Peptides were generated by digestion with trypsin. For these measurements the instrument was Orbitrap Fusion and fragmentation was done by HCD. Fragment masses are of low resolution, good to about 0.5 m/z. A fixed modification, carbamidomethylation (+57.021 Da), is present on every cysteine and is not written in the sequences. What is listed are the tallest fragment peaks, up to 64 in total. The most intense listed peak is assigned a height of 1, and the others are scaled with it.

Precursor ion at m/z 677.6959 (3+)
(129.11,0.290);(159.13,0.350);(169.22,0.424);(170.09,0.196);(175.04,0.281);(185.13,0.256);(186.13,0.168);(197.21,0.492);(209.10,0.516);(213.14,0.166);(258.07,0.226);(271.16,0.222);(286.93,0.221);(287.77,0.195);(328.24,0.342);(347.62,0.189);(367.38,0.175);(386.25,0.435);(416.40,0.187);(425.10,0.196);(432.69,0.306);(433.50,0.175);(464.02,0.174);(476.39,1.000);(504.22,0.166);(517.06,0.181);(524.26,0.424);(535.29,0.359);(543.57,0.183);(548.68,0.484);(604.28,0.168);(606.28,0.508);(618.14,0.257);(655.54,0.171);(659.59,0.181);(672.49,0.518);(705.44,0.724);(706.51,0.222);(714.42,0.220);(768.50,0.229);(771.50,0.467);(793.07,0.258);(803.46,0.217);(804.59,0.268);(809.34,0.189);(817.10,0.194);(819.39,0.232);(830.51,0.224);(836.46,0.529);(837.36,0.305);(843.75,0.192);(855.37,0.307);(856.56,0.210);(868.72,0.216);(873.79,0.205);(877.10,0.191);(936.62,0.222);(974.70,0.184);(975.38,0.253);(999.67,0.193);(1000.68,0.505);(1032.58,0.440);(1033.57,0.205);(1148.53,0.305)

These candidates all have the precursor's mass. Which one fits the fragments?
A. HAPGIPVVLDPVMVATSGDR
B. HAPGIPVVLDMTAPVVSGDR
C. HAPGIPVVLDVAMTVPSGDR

A

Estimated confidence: confident, 99%
Labelled peaks: 175.04 [y1], 209.10 [b2], 386.25 [b8^2], 476.39 [b5], 517.06 [y10^2], 535.29 [y5], 548.68 [b11^2], 606.28 [y6], 672.49 [b7], 705.44 [y7], 706.51 [y7 isotope], 771.50 [b8], 819.39 [y8-17], 836.46 [y8], 837.36 [y8 isotope], 999.67 [b10], 1032.58 [y10], 1033.57 [y10 isotope]